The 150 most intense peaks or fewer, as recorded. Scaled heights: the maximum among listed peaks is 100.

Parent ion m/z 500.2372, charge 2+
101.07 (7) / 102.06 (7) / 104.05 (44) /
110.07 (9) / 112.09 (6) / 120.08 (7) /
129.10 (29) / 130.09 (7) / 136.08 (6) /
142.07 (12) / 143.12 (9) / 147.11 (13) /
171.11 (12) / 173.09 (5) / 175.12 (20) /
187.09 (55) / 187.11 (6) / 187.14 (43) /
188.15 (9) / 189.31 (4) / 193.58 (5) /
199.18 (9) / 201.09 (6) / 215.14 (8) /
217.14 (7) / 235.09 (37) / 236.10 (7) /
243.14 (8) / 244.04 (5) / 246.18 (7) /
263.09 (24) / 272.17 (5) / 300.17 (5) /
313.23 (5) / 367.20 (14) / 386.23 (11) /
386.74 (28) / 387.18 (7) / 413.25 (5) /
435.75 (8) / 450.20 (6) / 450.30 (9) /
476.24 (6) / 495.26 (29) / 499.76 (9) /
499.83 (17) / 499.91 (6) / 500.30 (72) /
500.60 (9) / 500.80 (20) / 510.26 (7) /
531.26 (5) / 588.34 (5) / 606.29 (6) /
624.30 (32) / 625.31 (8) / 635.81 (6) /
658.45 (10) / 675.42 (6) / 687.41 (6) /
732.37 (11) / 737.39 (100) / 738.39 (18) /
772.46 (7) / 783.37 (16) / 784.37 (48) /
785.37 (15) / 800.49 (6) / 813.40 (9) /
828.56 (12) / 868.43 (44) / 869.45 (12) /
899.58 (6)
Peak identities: y1 = 147.11; y3 = 367.20; y5 = 495.26; y6 = 624.30; y7 = 737.39; y8 = 868.43; b2 = 263.09; y1-18 = 129.10; y1-17 = 130.09; y6-18 = 606.29; a2 = 235.09; immonium E = 102.06; immonium M = 104.05; immonium Y = 136.08; a2 iso1 = 236.10; y7 iso1 = 738.39
Proposed sequence: MMLEGAGYK
Posterior probability: 0.99
Precursor error: +3.3 ppm
Cleavages seen: 6 of 8
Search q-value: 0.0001
Observed mass: 998.460 Da
Residues whose order the peaks leave open: G5-A6, G7-Y8

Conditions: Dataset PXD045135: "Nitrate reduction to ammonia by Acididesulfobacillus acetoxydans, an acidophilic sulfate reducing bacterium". Species of origin: Acididesulfobacillus acetoxydans. enzyme=trypsin. Acquired on Orbitrap Exploris 480 with HCD.